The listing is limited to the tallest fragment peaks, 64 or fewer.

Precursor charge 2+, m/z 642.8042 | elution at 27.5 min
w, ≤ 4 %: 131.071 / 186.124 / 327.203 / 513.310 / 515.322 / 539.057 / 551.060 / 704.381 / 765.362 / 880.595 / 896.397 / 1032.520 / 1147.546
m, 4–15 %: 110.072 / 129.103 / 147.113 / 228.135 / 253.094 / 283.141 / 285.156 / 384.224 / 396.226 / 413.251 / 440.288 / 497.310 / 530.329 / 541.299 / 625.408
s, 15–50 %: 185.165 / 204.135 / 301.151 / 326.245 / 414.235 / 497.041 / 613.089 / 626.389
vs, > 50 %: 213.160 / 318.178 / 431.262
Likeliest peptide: HDEAQALMNQK
Estimated confidence: 0.90
Modified residues: none; Theoretical neutral mass: 1283.5928 Da; Precursor mass error: +0.8 ppm; Matched intensity: 7%; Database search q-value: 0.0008; Source protein: Importin-7, putative (PF3D7_0706000, C0H4L1); Residues: 927-937; Species: Plasmodium falciparum; Precursor neutral mass: 1283.594 Da; Order not fixed by the main ion series: E3-Q5, A6-L7, N9-Q10
Peaks accounted for: 110.072: imm. H, 129.103: y1-H2O, 147.113: y1, 253.094: b2, 704.381: y6, 765.362: b7, 896.397: b8, 1032.520: y9, 1147.546: y10

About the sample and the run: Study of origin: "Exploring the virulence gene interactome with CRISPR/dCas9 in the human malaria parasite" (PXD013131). Taxon: Plasmodium falciparum 3D7. Conditions of this sample: strain: 3D7. Proteolysis: trypsin. Peptides were fragmented with HCD and the spectra were recorded on Q Exactive HF-X.